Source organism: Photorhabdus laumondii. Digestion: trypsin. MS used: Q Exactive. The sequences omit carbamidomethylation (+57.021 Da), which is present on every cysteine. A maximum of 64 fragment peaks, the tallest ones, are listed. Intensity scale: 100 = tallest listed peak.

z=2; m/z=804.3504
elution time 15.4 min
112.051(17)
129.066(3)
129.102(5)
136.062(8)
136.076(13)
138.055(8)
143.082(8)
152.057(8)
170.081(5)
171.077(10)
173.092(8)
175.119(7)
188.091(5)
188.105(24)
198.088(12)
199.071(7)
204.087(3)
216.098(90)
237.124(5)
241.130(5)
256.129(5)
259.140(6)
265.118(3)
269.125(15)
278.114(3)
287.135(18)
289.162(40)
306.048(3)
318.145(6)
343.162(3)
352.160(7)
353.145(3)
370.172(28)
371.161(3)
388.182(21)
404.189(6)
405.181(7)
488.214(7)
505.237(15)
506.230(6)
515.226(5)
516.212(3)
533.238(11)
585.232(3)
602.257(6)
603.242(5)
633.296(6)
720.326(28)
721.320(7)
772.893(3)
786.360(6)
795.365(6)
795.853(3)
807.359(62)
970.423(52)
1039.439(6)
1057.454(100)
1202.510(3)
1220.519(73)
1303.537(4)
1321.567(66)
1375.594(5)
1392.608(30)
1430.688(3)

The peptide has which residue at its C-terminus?
R = arginine.

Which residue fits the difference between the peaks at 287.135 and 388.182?
That is a gap of 101.047, so it matches threonine (T) (residue mass 101.048).

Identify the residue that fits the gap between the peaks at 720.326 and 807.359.
The interval measures 87.033 and matches serine (S), residue mass 87.032.

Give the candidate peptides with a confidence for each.
NTATYSYSSQTDNR (prob. 99%)

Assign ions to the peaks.
y9 at 1057.45 | b2 at 216.10 | y10 at 1220.52 | y11 at 1321.57 | y7 at 807.36 | y8 at 970.42 | y2 at 289.16 | y12 at 1392.61 | b4-H2O at 370.17 | y6 at 720.33 | a2 at 188.11 | b4 at 388.18 | b3 at 287.14 | y4 at 505.24 | b3-H2O at 269.13 | immonium Y at 136.08 | b2-H2O at 198.09 | b5-H2O at 533.24 | internal TA at 173.09 | y4-NH3 at 488.21 | b2-NH3 at 199.07 | y6+i at 721.32 | y1 at 175.12 | y5 at 633.30 | y9-H2O at 1039.44 | a3 at 259.14 | y3 at 404.19 | internal TY-CO at 237.12 | internal TY at 265.12 | y10-H2O at 1202.51

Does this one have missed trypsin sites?
Missed sites: 0.

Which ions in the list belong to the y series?
y1, y2, y3, y4, y5, y6, y7, y8, y9, y10, y11 and y12.